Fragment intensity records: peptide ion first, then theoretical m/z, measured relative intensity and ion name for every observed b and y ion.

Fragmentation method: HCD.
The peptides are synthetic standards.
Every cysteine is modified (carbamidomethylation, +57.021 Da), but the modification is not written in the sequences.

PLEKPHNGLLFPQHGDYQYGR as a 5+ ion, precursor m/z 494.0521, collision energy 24
peak_mz=175.119, y=3, ann=y(1)
peak_mz=198.106, y=1, ann=y(3)++
peak_mz=211.144, y=5, ann=b(2)
peak_mz=232.140, y=10, ann=y(2)
peak_mz=340.187, y=2, ann=b(3)
peak_mz=395.204, y=30, ann=y(3)
peak_mz=407.520, y=3, ann=y(10)+++
peak_mz=437.233, y=5, ann=b(8)++
peak_mz=456.542, y=2, ann=y(11)+++
peak_mz=493.775, y=100, ann=b(9)++
peak_mz=498.220, y=3, ann=y(8)++
peak_mz=523.262, y=1, ann=y(4)
peak_mz=536.960, y=1, ann=b(14)+++
peak_mz=550.317, y=39, ann=b(10)++
peak_mz=562.249, y=1, ann=y(9)++
peak_mz=594.309, y=11, ann=b(16)+++
peak_mz=610.776, y=19, ann=y(10)++
peak_mz=623.851, y=7, ann=b(11)++
peak_mz=648.664, y=11, ann=b(17)+++
peak_mz=684.310, y=4, ann=y(11)++
peak_mz=686.326, y=1, ann=y(5)
peak_mz=691.350, y=4, ann=b(18)+++
peak_mz=702.393, y=2, ann=b(6)
peak_mz=858.374, y=2, ann=y(7)
peak_mz=995.433, y=2, ann=y(8)

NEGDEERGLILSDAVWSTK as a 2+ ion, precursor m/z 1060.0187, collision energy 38
peak_mz=147.113, y=43, ann=y(1)
peak_mz=244.093, y=18, ann=b(2)
peak_mz=248.160, y=64, ann=y(2)
peak_mz=301.114, y=3, ann=b(3)
peak_mz=335.193, y=100, ann=y(3)
peak_mz=416.141, y=2, ann=b(4)
peak_mz=500.720, y=9, ann=b(9)++
peak_mz=521.272, y=84, ann=y(4)
peak_mz=557.262, y=16, ann=b(10)++
peak_mz=613.804, y=4, ann=b(11)++
peak_mz=620.340, y=11, ann=y(5)
peak_mz=657.320, y=2, ann=b(12)++
peak_mz=691.377, y=16, ann=y(6)
peak_mz=714.834, y=16, ann=b(13)++
peak_mz=787.930, y=2, ann=y(14)++
peak_mz=830.328, y=14, ann=b(7)
peak_mz=852.452, y=3, ann=y(15)++
peak_mz=887.349, y=4, ann=b(8)
peak_mz=892.926, y=8, ann=b(16)++
peak_mz=893.436, y=12, ann=y(8)
peak_mz=938.476, y=3, ann=y(17)++
peak_mz=1000.433, y=33, ann=b(9)
peak_mz=1006.520, y=8, ann=y(9)
peak_mz=1113.517, y=53, ann=b(10)
peak_mz=1226.601, y=16, ann=b(11)
peak_mz=1313.633, y=3, ann=b(12)
peak_mz=1428.660, y=70, ann=b(13)
peak_mz=1499.697, y=31, ann=b(14)
peak_mz=1598.766, y=24, ann=b(15)

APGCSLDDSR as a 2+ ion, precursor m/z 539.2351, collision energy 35
peak_mz=169.097, y=38, ann=b(2)
peak_mz=175.119, y=27, ann=y(1)
peak_mz=226.119, y=22, ann=b(3)
peak_mz=262.151, y=60, ann=y(2)
peak_mz=377.178, y=10, ann=y(3)
peak_mz=492.205, y=8, ann=y(4)
peak_mz=503.717, y=100, ann=y(9)++
peak_mz=605.289, y=17, ann=y(5)
peak_mz=692.321, y=29, ann=y(6)
peak_mz=852.352, y=10, ann=y(7)
peak_mz=909.373, y=52, ann=y(8)

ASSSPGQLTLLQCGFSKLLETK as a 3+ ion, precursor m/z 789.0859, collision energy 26
peak_mz=147.113, y=1, ann=y(1)
peak_mz=159.076, y=10, ann=b(2)
peak_mz=246.108, y=1, ann=b(3)
peak_mz=248.160, y=6, ann=y(2)
peak_mz=333.140, y=5, ann=b(4)
peak_mz=377.203, y=2, ann=y(3)
peak_mz=430.193, y=1, ann=b(5)
peak_mz=490.287, y=2, ann=y(4)
peak_mz=511.798, y=1, ann=y(9)++
peak_mz=591.813, y=1, ann=y(10)++
peak_mz=603.371, y=2, ann=y(5)
peak_mz=615.273, y=1, ann=b(7)
peak_mz=655.842, y=2, ann=y(11)++
peak_mz=712.384, y=4, ann=y(12)++
peak_mz=728.357, y=1, ann=b(8)
peak_mz=768.926, y=4, ann=y(13)++
peak_mz=818.498, y=1, ann=y(7)
peak_mz=819.450, y=12, ann=y(14)++
peak_mz=875.992, y=14, ann=y(15)++
peak_mz=881.943, y=1, ann=b(17)++
peak_mz=940.021, y=8, ann=y(16)++
peak_mz=965.567, y=2, ann=y(8)
peak_mz=968.532, y=13, ann=y(17)++
peak_mz=1017.059, y=100, ann=y(18)++
peak_mz=1022.588, y=3, ann=y(9)
peak_mz=1060.575, y=14, ann=y(19)++
peak_mz=1104.091, y=20, ann=y(20)++
peak_mz=1110.073, y=1, ann=b(21)++
peak_mz=1147.607, y=3, ann=y(21)++
peak_mz=1182.619, y=3, ann=y(10)
peak_mz=1183.632, y=1, ann=b(12)
peak_mz=1310.677, y=2, ann=y(11)
peak_mz=1423.761, y=2, ann=y(12)
peak_mz=1536.845, y=1, ann=y(13)
peak_mz=1637.893, y=1, ann=y(14)

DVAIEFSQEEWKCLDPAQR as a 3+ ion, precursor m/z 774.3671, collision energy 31
peak_mz=175.119, y=11, ann=y(1)
peak_mz=215.103, y=53, ann=b(2)
peak_mz=236.137, y=1, ann=y(4)++
peak_mz=286.140, y=61, ann=b(3)
peak_mz=303.178, y=2, ann=y(2)
peak_mz=399.224, y=8, ann=b(4)
peak_mz=471.267, y=100, ann=y(4)
peak_mz=494.256, y=2, ann=y(8)++
peak_mz=528.266, y=3, ann=b(5)
peak_mz=586.294, y=9, ann=y(5)
peak_mz=587.295, y=5, ann=y(9)++
peak_mz=699.378, y=7, ann=y(6)
peak_mz=716.338, y=3, ann=y(11)++
peak_mz=762.367, y=2, ann=b(7)
peak_mz=780.367, y=4, ann=y(12)++
peak_mz=823.883, y=17, ann=y(13)++
peak_mz=859.409, y=16, ann=y(7)
peak_mz=897.417, y=26, ann=y(14)++
peak_mz=961.939, y=44, ann=y(15)++
peak_mz=987.504, y=9, ann=y(8)
peak_mz=1018.481, y=16, ann=y(16)++
peak_mz=1019.468, y=5, ann=b(9)
peak_mz=1053.999, y=19, ann=y(17)++
peak_mz=1173.583, y=8, ann=y(9)
peak_mz=1302.626, y=4, ann=y(10)
peak_mz=1431.669, y=3, ann=y(11)

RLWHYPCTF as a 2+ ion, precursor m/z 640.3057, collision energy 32
peak_mz=166.086, y=11, ann=y(1)
peak_mz=267.134, y=10, ann=y(2)
peak_mz=270.192, y=4, ann=b(2)
peak_mz=297.169, y=19, ann=b(4)++
peak_mz=378.701, y=25, ann=b(5)++
peak_mz=427.165, y=9, ann=y(3)
peak_mz=427.227, y=6, ann=b(6)++
peak_mz=456.272, y=9, ann=b(3)
peak_mz=507.242, y=15, ann=b(7)++
peak_mz=524.217, y=35, ann=y(4)
peak_mz=557.766, y=2, ann=b(8)++
peak_mz=593.331, y=70, ann=b(4)
peak_mz=687.281, y=9, ann=y(5)
peak_mz=756.394, y=100, ann=b(5)
peak_mz=824.340, y=2, ann=y(6)
peak_mz=1013.477, y=4, ann=b(7)

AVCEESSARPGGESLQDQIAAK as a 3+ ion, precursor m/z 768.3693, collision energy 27
peak_mz=147.113, y=8, ann=y(1)
peak_mz=171.113, y=36, ann=b(2)
peak_mz=218.150, y=10, ann=y(2)
peak_mz=289.187, y=16, ann=y(3)
peak_mz=331.143, y=37, ann=b(3)
peak_mz=460.186, y=11, ann=b(4)
peak_mz=530.330, y=9, ann=y(5)
peak_mz=589.229, y=7, ann=b(5)
peak_mz=657.338, y=14, ann=y(13)++
peak_mz=735.389, y=16, ann=y(14)++
peak_mz=770.908, y=22, ann=y(15)++
peak_mz=773.415, y=13, ann=y(7)
peak_mz=814.424, y=39, ann=y(16)++
peak_mz=857.940, y=100, ann=y(17)++
peak_mz=922.461, y=99, ann=y(18)++
peak_mz=986.982, y=84, ann=y(19)++
peak_mz=990.431, y=8, ann=b(9)
peak_mz=1066.997, y=100, ann=y(20)++
peak_mz=1313.670, y=8, ann=y(13)

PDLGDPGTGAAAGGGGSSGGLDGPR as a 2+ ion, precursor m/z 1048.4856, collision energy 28
peak_mz=175.119, y=2, ann=y(1)
peak_mz=213.087, y=20, ann=b(2)
peak_mz=272.172, y=3, ann=y(2)
peak_mz=326.171, y=10, ann=b(3)
peak_mz=329.193, y=69, ann=y(3)
peak_mz=383.193, y=5, ann=b(4)
peak_mz=444.220, y=4, ann=y(4)
peak_mz=498.219, y=88, ann=b(5)
peak_mz=557.304, y=1, ann=y(5)
peak_mz=595.272, y=2, ann=b(6)
peak_mz=608.289, y=1, ann=y(15)++
peak_mz=614.326, y=3, ann=y(6)
peak_mz=652.294, y=5, ann=b(7)
peak_mz=671.347, y=5, ann=y(7)
peak_mz=722.842, y=1, ann=y(18)++
peak_mz=751.353, y=1, ann=y(19)++
peak_mz=753.341, y=10, ann=b(8)
peak_mz=758.379, y=4, ann=y(8)
peak_mz=799.880, y=100, ann=y(20)++
peak_mz=810.363, y=4, ann=b(9)
peak_mz=845.411, y=3, ann=y(9)
peak_mz=857.393, y=3, ann=y(21)++
peak_mz=881.400, y=10, ann=b(10)
peak_mz=885.904, y=3, ann=y(22)++
peak_mz=902.433, y=4, ann=y(10)
peak_mz=942.446, y=4, ann=y(23)++
peak_mz=952.437, y=9, ann=b(11)
peak_mz=959.454, y=7, ann=y(11)
peak_mz=1016.476, y=11, ann=y(12)
peak_mz=1023.474, y=8, ann=b(12)
peak_mz=1073.497, y=31, ann=y(13)
peak_mz=1080.496, y=2, ann=b(13)
peak_mz=1137.517, y=1, ann=b(14)
peak_mz=1144.534, y=22, ann=y(14)
peak_mz=1194.539, y=1, ann=b(15)
peak_mz=1215.571, y=17, ann=y(15)
peak_mz=1251.560, y=1, ann=b(16)
peak_mz=1286.608, y=6, ann=y(16)
peak_mz=1343.630, y=16, ann=y(17)
peak_mz=1444.677, y=5, ann=y(18)
peak_mz=1501.699, y=5, ann=y(19)
peak_mz=1598.752, y=39, ann=y(20)
peak_mz=1652.751, y=1, ann=b(21)
peak_mz=1713.779, y=1, ann=y(21)
peak_mz=1767.778, y=3, ann=b(22)
peak_mz=1770.800, y=1, ann=y(22)

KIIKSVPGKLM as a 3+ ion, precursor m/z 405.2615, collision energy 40
peak_mz=150.058, y=55, ann=y(1)
peak_mz=242.186, y=98, ann=b(2)
peak_mz=263.142, y=38, ann=y(2)
peak_mz=273.159, y=88, ann=y(5)++
peak_mz=285.702, y=3, ann=b(5)++
peak_mz=355.270, y=41, ann=b(3)
peak_mz=391.237, y=34, ann=y(3)
peak_mz=430.257, y=4, ann=y(8)++
peak_mz=448.259, y=59, ann=y(4)
peak_mz=483.365, y=11, ann=b(4)
peak_mz=545.312, y=100, ann=y(5)
peak_mz=570.397, y=7, ann=b(5)
peak_mz=644.380, y=4, ann=y(6)
peak_mz=731.412, y=4, ann=y(7)
peak_mz=823.540, y=3, ann=b(8)
peak_mz=859.507, y=3, ann=y(8)

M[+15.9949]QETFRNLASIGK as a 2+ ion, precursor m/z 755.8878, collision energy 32
peak_mz=147.113, y=25, ann=y(1)
peak_mz=204.134, y=100, ann=y(2)
peak_mz=276.101, y=15, ann=b(2)
peak_mz=317.218, y=32, ann=y(3)
peak_mz=404.250, y=27, ann=y(4)
peak_mz=405.184, y=11, ann=b(6)++
peak_mz=462.206, y=9, ann=b(7)++
peak_mz=475.287, y=9, ann=y(5)
peak_mz=518.748, y=19, ann=b(8)++
peak_mz=554.266, y=22, ann=b(9)++
peak_mz=597.782, y=13, ann=b(10)++
peak_mz=618.341, y=5, ann=y(11)++
peak_mz=682.370, y=12, ann=y(12)++
peak_mz=682.835, y=4, ann=b(12)++
peak_mz=858.516, y=6, ann=y(8)
peak_mz=923.404, y=5, ann=b(7)
peak_mz=1005.584, y=5, ann=y(9)
peak_mz=1036.488, y=4, ann=b(8)
peak_mz=1106.632, y=16, ann=y(10)
peak_mz=1107.525, y=18, ann=b(9)
peak_mz=1194.557, y=33, ann=b(10)
peak_mz=1235.674, y=16, ann=y(11)
peak_mz=1307.641, y=22, ann=b(11)
peak_mz=1364.663, y=12, ann=b(12)